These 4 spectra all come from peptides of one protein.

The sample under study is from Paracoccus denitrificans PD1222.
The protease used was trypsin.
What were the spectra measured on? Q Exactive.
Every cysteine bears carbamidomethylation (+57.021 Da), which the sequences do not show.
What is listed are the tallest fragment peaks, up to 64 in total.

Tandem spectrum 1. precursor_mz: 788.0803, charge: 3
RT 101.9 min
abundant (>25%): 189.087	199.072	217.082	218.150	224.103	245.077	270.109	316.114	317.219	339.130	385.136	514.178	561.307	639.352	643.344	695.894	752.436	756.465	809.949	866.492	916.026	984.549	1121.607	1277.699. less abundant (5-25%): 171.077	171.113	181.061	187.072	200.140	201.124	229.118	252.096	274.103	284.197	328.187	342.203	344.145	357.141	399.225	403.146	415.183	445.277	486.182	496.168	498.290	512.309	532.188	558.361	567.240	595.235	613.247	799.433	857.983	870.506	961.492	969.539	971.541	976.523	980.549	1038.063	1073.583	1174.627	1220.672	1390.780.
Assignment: ESADEVLDLLGVHNNPTLQVAK
Chance of being right: 99%
Peaks accounted for: y2 218.15 | y3 317.22 | y4 445.28 | y5 558.36 | y7 756.47 | y8 870.51 | y9 984.55 | y10 1121.61 | y10^2 561.31 | y11 1220.67 | y12 1277.70 | y12^2 639.35 | y13 1390.78 | y13^2 695.89 | y14^2 752.44 | y15^2 809.95 | y16^2 866.49 | y17^2 916.03 | y18^2 980.55 | y19^2 1038.06 | y20^2 1073.58 | b2 217.08 | b4 403.15 | b5 532.19 | y2-H2O 200.14 | y2-NH3 201.12 | y16-NH3^2 857.98 | y18-H2O^2 971.54 | b2-H2O 199.07 | b3-H2O 270.11 | b4-H2O 385.14 | b5-H2O 514.18 | b6-H2O 613.25 | a2 189.09 | AD internal 187.07 | EV internal 229.12 | DE internal 245.08 | SAD internal 274.10 | ADE internal 316.11 | VLD internal 328.19 | EVL internal 342.20 | DEV internal 344.15 | DLLG internal 399.23 | ADEV internal 415.18
Probably co-isolated: VAIIDLDPQGNASTGLGVPLEER (3+, m/z 788.75): b2 171.11 | b3 284.20 | b5 512.31 | y5 643.34 | y7 799.43 | y9 969.54

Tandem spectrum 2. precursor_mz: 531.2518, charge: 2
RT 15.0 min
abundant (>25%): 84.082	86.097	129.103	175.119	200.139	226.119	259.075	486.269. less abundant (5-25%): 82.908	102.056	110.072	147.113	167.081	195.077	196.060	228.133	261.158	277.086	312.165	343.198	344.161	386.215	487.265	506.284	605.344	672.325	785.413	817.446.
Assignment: EM[Oxidation]IADPQNK
Chance of being right: 99%
Peaks accounted for: y1 147.11 | y2 261.16 | y4 486.27 | y6 672.33 | y7 785.41 | b2 277.09 | y1-H2O 129.10 | b2-H2O 259.08 | a1 102.06 | immonium K-NH3 84.08 | immonium L/I 86.10

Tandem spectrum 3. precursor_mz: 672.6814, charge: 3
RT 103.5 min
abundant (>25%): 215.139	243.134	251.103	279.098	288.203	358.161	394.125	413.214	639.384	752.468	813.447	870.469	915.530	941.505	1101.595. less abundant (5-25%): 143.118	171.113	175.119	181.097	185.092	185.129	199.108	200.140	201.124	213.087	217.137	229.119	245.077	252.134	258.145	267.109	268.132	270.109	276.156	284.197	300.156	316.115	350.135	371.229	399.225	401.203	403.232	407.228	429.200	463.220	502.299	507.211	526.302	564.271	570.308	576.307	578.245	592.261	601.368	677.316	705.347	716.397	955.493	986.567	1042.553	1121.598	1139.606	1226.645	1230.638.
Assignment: DYDLAVLSPTAGPDVVDIR
Chance of being right: 99%
Peaks accounted for: y1 175.12 | y2 288.20 | y3 403.23 | y4 502.30 | y5 601.37 | y6 716.40 | y7 813.45 | y7^2 407.23 | y8 870.47 | y9 941.51 | y10 1042.55 | y11 1139.61 | y11^2 570.31 | y12 1226.65 | b2 279.10 | b3 394.13 | b4 507.21 | b5 578.25 | b6 677.32 | y11-H2O 1121.60 | a2 251.10 | AV-CO internal 143.12 | AV internal 171.11 | PT-H2O internal 181.10 | SP internal 185.09 | LA internal 185.13 | PT internal 199.11 | LS internal 201.12 | PD internal 213.09 | DL internal 229.12 | GPD internal 270.11 | LAV internal 284.20 | DLA internal 300.16 | AVLS internal 371.23 | DLAV internal 399.23 | DVVD internal 429.20 | YDLA internal 463.22

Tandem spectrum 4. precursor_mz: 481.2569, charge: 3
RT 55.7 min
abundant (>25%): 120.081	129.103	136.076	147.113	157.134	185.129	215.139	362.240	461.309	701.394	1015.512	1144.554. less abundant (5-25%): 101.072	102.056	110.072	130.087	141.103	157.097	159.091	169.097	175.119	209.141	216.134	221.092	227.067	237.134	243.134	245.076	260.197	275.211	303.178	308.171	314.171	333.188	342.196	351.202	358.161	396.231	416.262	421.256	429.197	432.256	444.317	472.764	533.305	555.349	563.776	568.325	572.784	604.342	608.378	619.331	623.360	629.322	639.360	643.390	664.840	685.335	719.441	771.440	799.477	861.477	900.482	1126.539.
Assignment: IALEDEYFVSKK
Chance of being right: 99%
Peaks accounted for: y1 147.11 | y2 275.21 | y3 362.24 | y4 461.31 | y5 608.38 | y6 771.44 | y7 900.48 | y8 1015.51 | y9 1144.55 | y9^2 572.78 | y10^2 629.32 | y11^2 664.84 | b2 185.13 | y1-H2O 129.10 | y1-NH3 130.09 | y9-H2O 1126.54 | y9-H2O^2 563.78 | a2 157.13 | LE-CO internal 215.14 | SK internal 216.13 | ED-H2O internal 227.07 | LE internal 243.13 | ED internal 245.08 | ALE internal 314.17 | LED internal 358.16 | ALED internal 429.20 | immonium E 102.06 | immonium F 120.08 | immonium Y 136.08
Probably co-isolated: HVALFATPATVASR (3+, m/z 480.94): y1 175.12 | b2 237.13 | b3 308.17 | y3 333.19 | b4 421.26 | y4 432.26 | y5 533.31 | b5 568.33 | y6 604.34 | b6 639.36 | y7 701.39

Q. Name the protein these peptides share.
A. Citrate synthase (Pden_3716, A1B8D9).

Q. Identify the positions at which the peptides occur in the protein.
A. DYDLAVLSPTAGPDVVDIR (15-33), ESADEVLDLLGVHNNPTLQVAK (322-343), IALEDEYFVSKK (348-359), EMIADPQNK (400-408).

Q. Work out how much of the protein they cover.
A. Sequence coverage is 14% (62 of 430 residues).